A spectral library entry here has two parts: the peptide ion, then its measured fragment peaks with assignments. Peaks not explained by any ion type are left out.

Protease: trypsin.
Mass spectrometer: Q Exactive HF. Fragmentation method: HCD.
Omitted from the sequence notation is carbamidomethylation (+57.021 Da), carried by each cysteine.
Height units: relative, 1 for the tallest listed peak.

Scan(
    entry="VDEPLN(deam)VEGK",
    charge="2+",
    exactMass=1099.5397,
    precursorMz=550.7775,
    mzs=np.array([129.102, 130.086, 147.113, 187.108, 204.134, 215.103, 315.166, 326.170, 333.177, 432.245, 547.272, 660.354, 757.408]),
    intensities=np.array([0.76, 0.53, 1.00, 0.48, 0.32, 0.65, 0.26, 0.56, 0.21, 0.28, 0.28, 0.16, 0.38]),
    label=["y1-H2O", "y1-NH3", "y1", "a2", "y2", "b2", "y3-H2O", "PLN(deam) internal", "y3", "y4", "y5", "y6", "y7"]
)
Confidence in the match: 99%